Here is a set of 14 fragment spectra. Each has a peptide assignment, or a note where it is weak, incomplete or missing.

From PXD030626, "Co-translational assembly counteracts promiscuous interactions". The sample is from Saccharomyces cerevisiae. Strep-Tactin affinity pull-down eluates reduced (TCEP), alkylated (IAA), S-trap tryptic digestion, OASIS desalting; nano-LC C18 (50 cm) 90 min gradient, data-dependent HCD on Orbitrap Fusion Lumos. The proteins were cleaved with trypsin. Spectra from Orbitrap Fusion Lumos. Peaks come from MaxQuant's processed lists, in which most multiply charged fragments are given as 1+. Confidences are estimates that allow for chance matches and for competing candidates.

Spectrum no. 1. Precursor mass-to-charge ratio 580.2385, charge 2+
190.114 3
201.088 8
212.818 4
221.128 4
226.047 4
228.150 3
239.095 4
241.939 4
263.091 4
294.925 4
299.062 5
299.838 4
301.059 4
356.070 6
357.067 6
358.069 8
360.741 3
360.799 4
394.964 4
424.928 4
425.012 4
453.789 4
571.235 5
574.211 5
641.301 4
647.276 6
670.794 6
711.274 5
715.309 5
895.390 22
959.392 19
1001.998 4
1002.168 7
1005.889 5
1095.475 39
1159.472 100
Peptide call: AETFHEM(ox)EK with a sodium ion in place of a proton (+21.982 Da) (unlocalised), 0.40
Peak identities:
190.114 3 ?
201.088 8 b2
212.818 4 ?
221.128 4 ?
226.047 4 ?
228.150 3 ?
239.095 4 ?
241.939 4 ?
263.091 4 ?
294.925 4 ?
299.062 5 ?
299.838 4 ?
301.059 4 ?
356.070 6 ?
357.067 6 ?
358.069 8 ?
360.741 3 ?
360.799 4 ?
394.964 4 ?
424.928 4 ?
425.012 4 ?
453.789 4 ?
571.235 5 prec-H2O++
574.211 5 y4
641.301 4 ?
647.276 6 y5-CH4SO
670.794 6 ?
711.274 5 y5
715.309 5 b6
895.390 22 y7-CH4SO
959.392 19 y7
1001.998 4 ?
1002.168 7 ?
1005.889 5 ?
1095.475 39 ?
1159.472 100 prec

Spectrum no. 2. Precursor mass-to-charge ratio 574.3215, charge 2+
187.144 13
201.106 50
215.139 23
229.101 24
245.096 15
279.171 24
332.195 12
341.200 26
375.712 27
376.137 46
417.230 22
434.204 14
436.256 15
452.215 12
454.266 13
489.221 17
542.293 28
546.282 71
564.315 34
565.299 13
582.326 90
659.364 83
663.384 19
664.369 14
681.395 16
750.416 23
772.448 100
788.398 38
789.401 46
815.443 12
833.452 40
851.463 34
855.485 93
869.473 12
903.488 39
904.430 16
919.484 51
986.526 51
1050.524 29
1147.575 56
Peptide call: QVGPSIVSTLF, 0.90
Share of listed intensity explained: 21%
Residues whose order the peaks leave open: Q1-I6, S8-T9, L10-F11
Peak identities:
187.144 13 ?
201.106 50 ?
215.139 23 ?
229.101 24 ?
245.096 15 ?
279.171 24 y2
332.195 12 ?
341.200 26 ?
375.712 27 ?
376.137 46 ?
417.230 22 ?
434.204 14 ?
436.256 15 ?
452.215 12 b5-NH3
454.266 13 ?
489.221 17 ?
542.293 28 ?
546.282 71 ?
564.315 34 b6-H2O
565.299 13 b6-NH3
582.326 90 b6
659.364 83 ?
663.384 19 b7-H2O
664.369 14 b7-NH3
681.395 16 b7
750.416 23 b8-H2O
772.448 100 ?
788.398 38 ?
789.401 46 ?
815.443 12 ?
833.452 40 ?
851.463 34 b9-H2O
855.485 93 ?
869.473 12 b9
903.488 39 ?
904.430 16 ?
919.484 51 ?
986.526 51 ?
1050.524 29 ?
1147.575 56 ?

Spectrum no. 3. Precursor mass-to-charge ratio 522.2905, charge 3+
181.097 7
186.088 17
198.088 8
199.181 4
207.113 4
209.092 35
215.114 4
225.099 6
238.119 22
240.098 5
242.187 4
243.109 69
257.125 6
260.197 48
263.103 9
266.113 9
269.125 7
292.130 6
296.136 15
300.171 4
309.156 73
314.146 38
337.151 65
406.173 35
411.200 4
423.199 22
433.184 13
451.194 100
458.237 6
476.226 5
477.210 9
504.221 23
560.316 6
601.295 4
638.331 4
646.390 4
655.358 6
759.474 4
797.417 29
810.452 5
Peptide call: WLLNQIPVTEHSK, 0.45
Peak identities:
181.097 7 ?
186.088 17 ?
198.088 8 ?
199.181 4 ?
207.113 4 ?
209.092 35 ?
215.114 4 ?
225.099 6 ?
238.119 22 ?
240.098 5 ?
242.187 4 ?
243.109 69 ?
257.125 6 ?
260.197 48 ?
263.103 9 ?
266.113 9 ?
269.125 7 ?
292.130 6 ?
296.136 15 ?
300.171 4 b2
309.156 73 ?
314.146 38 ?
337.151 65 ?
406.173 35 ?
411.200 4 ?
423.199 22 ?
433.184 13 ?
451.194 100 ?
458.237 6 ?
476.226 5 ?
477.210 9 ?
504.221 23 ?
560.316 6 ?
601.295 4 y5
638.331 4 b5-NH3
646.390 4 ?
655.358 6 b5
759.474 4 ?
797.417 29 y7
810.452 5 ?

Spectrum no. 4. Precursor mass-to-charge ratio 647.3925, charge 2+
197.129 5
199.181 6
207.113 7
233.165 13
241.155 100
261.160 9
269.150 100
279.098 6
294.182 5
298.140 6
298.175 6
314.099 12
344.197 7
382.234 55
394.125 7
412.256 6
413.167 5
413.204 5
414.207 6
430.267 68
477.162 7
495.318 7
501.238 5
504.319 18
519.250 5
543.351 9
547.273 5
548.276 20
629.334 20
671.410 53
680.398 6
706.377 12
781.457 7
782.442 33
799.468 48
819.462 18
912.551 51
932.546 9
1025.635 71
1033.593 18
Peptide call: (+26)-EILIQGALPSVK, 0.90
Share of listed intensity explained: 74%
Residues whose order the peaks leave open: E1-I2, P9-K12
Peak identities:
197.129 5 ?
199.181 6 ?
207.113 7 ?
233.165 13 ?
241.155 100 a2
261.160 9 ?
269.150 100 b2
279.098 6 ?
294.182 5 ?
298.140 6 ?
298.175 6 int(LPS)
314.099 12 ?
344.197 7 ?
382.234 55 b3
394.125 7 ?
412.256 6 y4-H2O
413.167 5 ?
413.204 5 ?
414.207 6 ?
430.267 68 y4
477.162 7 ?
495.318 7 b4
501.238 5 ?
504.319 18 y10-H2O++
519.250 5 ?
543.351 9 y5
547.273 5 ?
548.276 20 ?
629.334 20 ?
671.410 53 y7
680.398 6 b6
706.377 12 ?
781.457 7 y8-H2O
782.442 33 y8-NH3
799.468 48 y8
819.462 18 ?
912.551 51 y9
932.546 9 ?
1025.635 71 y10
1033.593 18 ?

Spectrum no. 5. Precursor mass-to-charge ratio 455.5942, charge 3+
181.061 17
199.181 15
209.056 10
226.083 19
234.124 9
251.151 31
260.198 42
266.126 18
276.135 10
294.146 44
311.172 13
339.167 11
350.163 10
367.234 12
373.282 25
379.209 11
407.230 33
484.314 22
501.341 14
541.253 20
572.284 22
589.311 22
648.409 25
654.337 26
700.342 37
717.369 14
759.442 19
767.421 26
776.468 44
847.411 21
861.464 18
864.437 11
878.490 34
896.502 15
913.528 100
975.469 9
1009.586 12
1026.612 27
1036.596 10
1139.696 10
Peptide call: (pyro)-ENLLHQFQILK, 0.75
Peak identities:
181.061 17 ?
199.181 15 ?
209.056 10 b2-NH3
226.083 19 b2
234.124 9 ?
251.151 31 int(LH)
260.198 42 y2
266.126 18 int(HQ)
276.135 10 int(QF)
294.146 44 ?
311.172 13 a3
339.167 11 b3
350.163 10 ?
367.234 12 ?
373.282 25 y3
379.209 11 int(LHQ)
407.230 33 ?
484.314 22 y4-NH3
501.341 14 y4
541.253 20 int(HQFQ)
572.284 22 b5-NH3
589.311 22 b5
648.409 25 y5
654.337 26 ?
700.342 37 b6-NH3
717.369 14 b6
759.442 19 y6-NH3
767.421 26 ?
776.468 44 y6
847.411 21 b7-NH3
861.464 18 ?
864.437 11 b7
878.490 34 ?
896.502 15 y7-NH3
913.528 100 y7
975.469 9 b8-NH3
1009.586 12 y8-NH3
1026.612 27 y8
1036.596 10 ?
1139.696 10 y9

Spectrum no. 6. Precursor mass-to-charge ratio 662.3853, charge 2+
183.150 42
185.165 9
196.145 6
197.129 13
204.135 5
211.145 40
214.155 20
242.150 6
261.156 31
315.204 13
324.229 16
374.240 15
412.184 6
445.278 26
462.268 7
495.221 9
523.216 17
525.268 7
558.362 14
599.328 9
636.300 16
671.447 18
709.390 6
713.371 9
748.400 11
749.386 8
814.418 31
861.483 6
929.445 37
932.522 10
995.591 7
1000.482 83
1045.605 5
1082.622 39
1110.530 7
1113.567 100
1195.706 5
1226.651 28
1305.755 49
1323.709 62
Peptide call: QLSD(-h2o)GGLLIAIGGK, 0.80; or QLS(-h2o)DGGLLIAIGGK, 0.05
Peak identities under the best match:
183.150 42 ?
185.165 9 ?
196.145 6 ?
197.129 13 ?
204.135 5 y2
211.145 40 ?
214.155 20 a2
242.150 6 b2
261.156 31 y3
315.204 13 ?
324.229 16 ?
374.240 15 y4
412.184 6 ?
445.278 26 y5
462.268 7 ?
495.221 9 ?
523.216 17 b6-NH3
525.268 7 ?
558.362 14 y6
599.328 9 ?
636.300 16 b7-NH3
671.447 18 y7
709.390 6 ?
713.371 9 ?
748.400 11 b8-H2O
749.386 8 b8-NH3
814.418 31 ?
861.483 6 b9-H2O
929.445 37 ?
932.522 10 b10-H2O
995.591 7 y11
1000.482 83 ?
1045.605 5 b11-H2O
1082.622 39 y12
1110.530 7 ?
1113.567 100 ?
1195.706 5 y13
1226.651 28 ?
1305.755 49 ?
1323.709 62 ?

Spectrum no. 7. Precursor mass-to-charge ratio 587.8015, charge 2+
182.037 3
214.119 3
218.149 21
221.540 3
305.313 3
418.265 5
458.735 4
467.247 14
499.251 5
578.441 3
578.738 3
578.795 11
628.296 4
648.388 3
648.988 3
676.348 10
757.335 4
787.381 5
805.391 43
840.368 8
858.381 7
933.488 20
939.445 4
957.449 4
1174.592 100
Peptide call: (fo)-NVKEEETVAK, 0.90
Share of listed intensity explained: 93%
Residues whose order the peaks leave open: N1-V2, A9-K10
Peak identities:
182.037 3 ?
214.119 3 a2
218.149 21 y2
221.540 3 ?
305.313 3 ?
418.265 5 y4
458.735 4 y8-NH3++
467.247 14 y8++
499.251 5 b4
578.441 3 ?
578.738 3 ?
578.795 11 prec-H2O++
628.296 4 b5
648.388 3 ?
648.988 3 ?
676.348 10 y6
757.335 4 b6
787.381 5 y7-H2O
805.391 43 y7
840.368 8 b7-H2O
858.381 7 b7
933.488 20 y8
939.445 4 b8-H2O
957.449 4 b8
1174.592 100 prec

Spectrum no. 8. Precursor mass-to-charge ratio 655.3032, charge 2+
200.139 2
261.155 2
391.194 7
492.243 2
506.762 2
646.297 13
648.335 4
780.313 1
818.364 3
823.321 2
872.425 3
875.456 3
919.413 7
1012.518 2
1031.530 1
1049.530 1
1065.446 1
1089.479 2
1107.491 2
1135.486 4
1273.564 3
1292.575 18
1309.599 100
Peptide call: QVIEPSQDSER + a sodium ion in place of a proton (+21.982 Da) (site open), 0.40
Peak identities:
200.139 2 a2
261.155 2 ?
391.194 7 y3
492.243 2 b4
506.762 2 ?
646.297 13 prec-H2O++
648.335 4 ?
780.313 1 ?
818.364 3 y7
823.321 2 ?
872.425 3 ?
875.456 3 ?
919.413 7 b8
1012.518 2 ?
1031.530 1 ?
1049.530 1 ?
1065.446 1 y9-NH3
1089.479 2 ?
1107.491 2 a10
1135.486 4 b10
1273.564 3 ?
1292.575 18 ?
1309.599 100 prec

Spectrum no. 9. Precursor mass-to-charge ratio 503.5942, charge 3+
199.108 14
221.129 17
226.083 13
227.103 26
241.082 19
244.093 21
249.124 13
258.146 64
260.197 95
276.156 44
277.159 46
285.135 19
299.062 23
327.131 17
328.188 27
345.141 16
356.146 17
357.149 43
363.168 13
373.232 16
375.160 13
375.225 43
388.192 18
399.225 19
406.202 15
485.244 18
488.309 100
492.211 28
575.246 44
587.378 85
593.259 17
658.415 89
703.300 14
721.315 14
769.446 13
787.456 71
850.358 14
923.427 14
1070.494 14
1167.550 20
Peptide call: FTNETQEAVLDLK with an M+1 precursor, 0.99
Share of listed intensity explained: 64%
Residues whose order the peaks leave open: F1-T2, L12-K13
Peak identities:
199.108 14 ?
221.129 17 a2
226.083 13 int(NE-H2O)
227.103 26 ?
241.082 19 ?
244.093 21 int(NE)
249.124 13 b2
258.146 64 ?
260.197 95 y2
276.156 44 ?
277.159 46 ?
285.135 19 ?
299.062 23 ?
327.131 17 int(TNE-H2O)
328.188 27 int(VLD)
345.141 16 int(TNE)
356.146 17 ?
357.149 43 ?
363.168 13 b3
373.232 16 ?
375.160 13 ?
375.225 43 y3
388.192 18 ?
399.225 19 int(AVLD)
406.202 15 ?
485.244 18 ?
488.309 100 y4
492.211 28 b4
575.246 44 b5-H2O
587.378 85 y5
593.259 17 b5
658.415 89 y6
703.300 14 b6-H2O
721.315 14 b6
769.446 13 y7-H2O
787.456 71 y7
850.358 14 b7
923.427 14 ?
1070.494 14 ?
1167.550 20 ?

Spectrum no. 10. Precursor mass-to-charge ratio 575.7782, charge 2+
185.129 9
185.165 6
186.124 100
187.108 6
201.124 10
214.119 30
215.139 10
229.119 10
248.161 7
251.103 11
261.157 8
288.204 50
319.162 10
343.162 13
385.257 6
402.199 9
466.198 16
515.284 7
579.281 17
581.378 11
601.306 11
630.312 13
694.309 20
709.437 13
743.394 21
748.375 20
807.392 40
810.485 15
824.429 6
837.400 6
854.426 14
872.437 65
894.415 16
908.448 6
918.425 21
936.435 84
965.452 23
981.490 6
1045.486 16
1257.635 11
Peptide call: NVELDIM(ox)GDK with an M+1 precursor, 0.99
Share of listed intensity explained: 63%
Residues whose order the peaks leave open: N1-V2, G8-K10
Peak identities:
185.129 9 ?
185.165 6 ?
186.124 100 a2
187.108 6 ?
201.124 10 int(VE-CO)
214.119 30 b2
215.139 10 ?
229.119 10 int(VE)
248.161 7 ?
251.103 11 ?
261.157 8 ?
288.204 50 ?
319.162 10 y3
343.162 13 b3
385.257 6 ?
402.199 9 y4-CH4SO
466.198 16 y4
515.284 7 y5-CH4SO
579.281 17 y5
581.378 11 ?
601.306 11 ?
630.312 13 y6-CH4SO
694.309 20 y6
709.437 13 ?
743.394 21 y7-CH4SO
748.375 20 ?
807.392 40 y7
810.485 15 ?
824.429 6 ?
837.400 6 ?
854.426 14 ?
872.437 65 y8-CH4SO
894.415 16 ?
908.448 6 ?
918.425 21 y8-H2O
936.435 84 y8
965.452 23 ?
981.490 6 ?
1045.486 16 ?
1257.635 11 ?

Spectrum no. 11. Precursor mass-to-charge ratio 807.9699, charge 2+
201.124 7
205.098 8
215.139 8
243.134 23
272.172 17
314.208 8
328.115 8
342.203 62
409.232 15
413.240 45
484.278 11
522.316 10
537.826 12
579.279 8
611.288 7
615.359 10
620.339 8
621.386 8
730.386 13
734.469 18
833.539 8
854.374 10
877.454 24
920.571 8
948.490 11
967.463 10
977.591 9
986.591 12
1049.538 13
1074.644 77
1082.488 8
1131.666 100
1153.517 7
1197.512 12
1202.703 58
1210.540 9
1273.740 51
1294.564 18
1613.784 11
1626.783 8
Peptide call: (fo)-TIVAAGPGSVLVIHPR, 0.90
Share of listed intensity explained: 72%
Residues whose order the peaks leave open: T1-I2, P15-R16
Peak identities:
201.124 7 ?
205.098 8 ?
215.139 8 a2
243.134 23 b2
272.172 17 y2
314.208 8 a3
328.115 8 ?
342.203 62 b3
409.232 15 y3
413.240 45 b4
484.278 11 b5
522.316 10 y4
537.826 12 y10++
579.279 8 ?
611.288 7 ?
615.359 10 ?
620.339 8 b7-H2O
621.386 8 y5
730.386 13 ?
734.469 18 y6
833.539 8 y7
854.374 10 ?
877.454 24 ?
920.571 8 y8
948.490 11 ?
967.463 10 ?
977.591 9 y9
986.591 12 ?
1049.538 13 ?
1074.644 77 y10
1082.488 8 ?
1131.666 100 y11
1153.517 7 ?
1197.512 12 ?
1202.703 58 y12
1210.540 9 ?
1273.740 51 y13
1294.564 18 ?
1613.784 11 ?
1626.783 8 ?

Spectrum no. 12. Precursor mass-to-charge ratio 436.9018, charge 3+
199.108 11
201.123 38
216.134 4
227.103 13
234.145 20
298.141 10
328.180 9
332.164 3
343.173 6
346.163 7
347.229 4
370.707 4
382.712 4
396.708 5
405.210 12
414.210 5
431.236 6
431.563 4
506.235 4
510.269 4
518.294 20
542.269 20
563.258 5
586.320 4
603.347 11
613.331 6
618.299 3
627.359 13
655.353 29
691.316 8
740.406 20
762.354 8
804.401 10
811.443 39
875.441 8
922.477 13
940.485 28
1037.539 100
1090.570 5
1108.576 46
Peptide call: SLAPEAHQQISK, 0.75
Peak identities:
199.108 11 int(PE-CO)
201.123 38 b2
216.134 4 y2-H2O
227.103 13 int(PE)
234.145 20 y2
298.141 10 int(APE)
328.180 9 ?
332.164 3 ?
343.173 6 ?
346.163 7 ?
347.229 4 y3
370.707 4 y6++
382.712 4 ?
396.708 5 ?
405.210 12 ?
414.210 5 ?
431.236 6 ?
431.563 4 ?
506.235 4 ?
510.269 4 y9-H2O++
518.294 20 ?
542.269 20 ?
563.258 5 int(PEAHQ)
586.320 4 y5-NH3
603.347 11 y5
613.331 6 ?
618.299 3 ?
627.359 13 ?
655.353 29 ?
691.316 8 int(PEAHQQ)
740.406 20 y6
762.354 8 ?
804.401 10 ?
811.443 39 y7
875.441 8 ?
922.477 13 y8-H2O
940.485 28 y8
1037.539 100 y9
1090.570 5 y10-H2O
1108.576 46 y10

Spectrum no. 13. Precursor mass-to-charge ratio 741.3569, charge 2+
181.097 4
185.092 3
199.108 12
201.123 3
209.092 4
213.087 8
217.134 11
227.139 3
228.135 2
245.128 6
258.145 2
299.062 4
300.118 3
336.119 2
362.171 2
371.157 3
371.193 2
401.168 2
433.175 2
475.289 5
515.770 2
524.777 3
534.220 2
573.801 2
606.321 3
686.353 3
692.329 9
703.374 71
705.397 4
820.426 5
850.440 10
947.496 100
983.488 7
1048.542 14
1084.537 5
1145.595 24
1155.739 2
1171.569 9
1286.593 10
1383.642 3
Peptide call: GDYPTPFPSSSIGR with an M+1 precursor, 0.90
Share of listed intensity explained: 75%
Residues whose order the peaks leave open: G1-Y3, S9-R14
Peak identities:
181.097 4 int(PT-H2O)
185.092 3 int(PS)
199.108 12 int(PT)
201.123 3 int(SI)
209.092 4 ?
213.087 8 ?
217.134 11 int(PF-CO)
227.139 3 ?
228.135 2 ?
245.128 6 int(PF)
258.145 2 int(SIG)
299.062 4 ?
300.118 3 ?
336.119 2 b3
362.171 2 int(YPT)
371.157 3 ?
371.193 2 ?
401.168 2 ?
433.175 2 b4
475.289 5 ?
515.770 2 y10-H2O++
524.777 3 y10++
534.220 2 b5
573.801 2 ?
606.321 3 y6
686.353 3 y7-NH3
692.329 9 ?
703.374 71 y7
705.397 4 ?
820.426 5 ?
850.440 10 y8
947.496 100 y9
983.488 7 ?
1048.542 14 y10
1084.537 5 ?
1145.595 24 y11
1155.739 2 ?
1171.569 9 ?
1286.593 10 ?
1383.642 3 ?

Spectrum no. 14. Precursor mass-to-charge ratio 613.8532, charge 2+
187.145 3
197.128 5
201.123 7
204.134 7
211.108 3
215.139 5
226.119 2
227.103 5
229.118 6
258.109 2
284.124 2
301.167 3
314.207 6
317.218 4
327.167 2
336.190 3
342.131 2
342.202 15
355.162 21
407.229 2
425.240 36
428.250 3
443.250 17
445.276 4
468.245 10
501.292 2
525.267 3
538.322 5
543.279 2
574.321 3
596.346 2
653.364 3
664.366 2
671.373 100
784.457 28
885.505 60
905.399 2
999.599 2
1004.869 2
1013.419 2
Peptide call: (fo)-SLITLPEQLGK, 0.90
Share of listed intensity explained: 92%
Residues whose order the peaks leave open: S1-L2, G10-K11
Peak identities:
187.145 3 int(IT-CO)
197.128 5 int(IT-H2O)
201.123 7 a2
204.134 7 y2
211.108 3 b2-H2O
215.139 5 int(IT)
226.119 2 ?
227.103 5 int(PE)
229.118 6 b2
258.109 2 int(EQ)
284.124 2 ?
301.167 3 ?
314.207 6 a3
317.218 4 y3
327.167 2 ?
336.190 3 y6++
342.131 2 ?
342.202 15 b3
355.162 21 int(PEQ)
407.229 2 ?
425.240 36 b4-H2O
428.250 3 y4-NH3
443.250 17 b4
445.276 4 y4
468.245 10 int(LPEQ)
501.292 2 ?
525.267 3 int(PEQLG)
538.322 5 b5-H2O
543.279 2 ?
574.321 3 y5
596.346 2 ?
653.364 3 y6-H2O
664.366 2 ?
671.373 100 y6
784.457 28 y7
885.505 60 y8
905.399 2 ?
999.599 2 ?
1004.869 2 ?
1013.419 2 ?